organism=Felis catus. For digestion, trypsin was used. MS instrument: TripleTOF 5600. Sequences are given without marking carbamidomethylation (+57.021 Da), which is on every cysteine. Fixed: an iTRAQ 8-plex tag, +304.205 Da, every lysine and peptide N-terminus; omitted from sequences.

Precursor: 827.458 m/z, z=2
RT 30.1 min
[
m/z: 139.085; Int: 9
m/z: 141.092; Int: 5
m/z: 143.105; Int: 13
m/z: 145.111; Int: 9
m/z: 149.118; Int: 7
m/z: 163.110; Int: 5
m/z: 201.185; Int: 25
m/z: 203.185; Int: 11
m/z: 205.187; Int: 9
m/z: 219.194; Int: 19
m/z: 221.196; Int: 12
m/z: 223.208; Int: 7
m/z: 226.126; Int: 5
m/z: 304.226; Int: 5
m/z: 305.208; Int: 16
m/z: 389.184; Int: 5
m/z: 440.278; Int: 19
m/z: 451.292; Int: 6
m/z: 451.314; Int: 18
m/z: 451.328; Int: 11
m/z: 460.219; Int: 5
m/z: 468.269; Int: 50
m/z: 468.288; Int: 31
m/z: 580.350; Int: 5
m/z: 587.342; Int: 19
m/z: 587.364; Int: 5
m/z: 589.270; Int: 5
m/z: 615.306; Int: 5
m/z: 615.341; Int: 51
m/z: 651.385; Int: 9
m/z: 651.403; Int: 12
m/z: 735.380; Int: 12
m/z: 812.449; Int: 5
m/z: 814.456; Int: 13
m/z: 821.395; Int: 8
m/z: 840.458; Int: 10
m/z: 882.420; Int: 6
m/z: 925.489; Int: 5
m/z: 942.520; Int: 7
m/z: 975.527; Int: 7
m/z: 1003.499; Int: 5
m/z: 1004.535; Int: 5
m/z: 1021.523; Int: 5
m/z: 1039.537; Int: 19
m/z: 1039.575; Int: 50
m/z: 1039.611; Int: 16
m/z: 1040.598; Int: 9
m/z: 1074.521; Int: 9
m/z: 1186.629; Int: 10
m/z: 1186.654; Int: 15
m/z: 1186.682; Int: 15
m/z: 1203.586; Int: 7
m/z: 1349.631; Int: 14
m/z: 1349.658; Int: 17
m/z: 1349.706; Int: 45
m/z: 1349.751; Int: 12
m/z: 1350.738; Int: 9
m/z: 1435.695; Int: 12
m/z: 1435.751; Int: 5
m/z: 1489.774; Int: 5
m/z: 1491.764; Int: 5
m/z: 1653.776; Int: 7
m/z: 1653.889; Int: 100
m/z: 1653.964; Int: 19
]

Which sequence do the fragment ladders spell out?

For precursor m/z 827.458 and charge 2+: neutral mass 1652.901 Da.

Reading the y ions from the C-terminus, with water plus a proton (19.018) as the start:
y1 451.314: +432.296 = K(+304.21)
y2 580.350: +129.036 = E
y3 651.403: +71.053 = A
y4 814.456: +163.053 = Y
y5 942.520: +128.064 = Q
y6 1039.575: +97.055 = P
y7 1186.629: +147.054 = F
Spacing between the final y ion and MH+: 467.28 = Y with the terminal +304.21

b ions read from the N-terminal end; the starting point is a proton (1.007):
b1 468.269: +467.262 = Y with the terminal +304.21
b2 615.341: +147.072 = F
b4 840.458: +225.117 = a mass that would fit P + Q
b(n) 1203.586: +363.128 = a gap of unknown composition
Difference between MH+ less water and the last b ion: 432.31 = K(+304.21)

YFPQYAEK, calculated mass 1652.902 Da, is the peptide that was matched.

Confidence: confident
Annotated peaks: 451.314 y1 | 580.350 y2 | 651.403 y3 | 814.456 y4 | 942.520 y5 | 1039.575 y6 | 1186.629 y7 | 468.269 b1 | 615.341 b2 | 840.458 b4 | 1003.499 b5 | 1203.586 b7 | 925.489 y5-NH3 | 440.278 a1 | 587.342 a2 | 812.449 a4 | 1653.889 parent | 460.219 internal-PQYA | 305.208 cleaved tag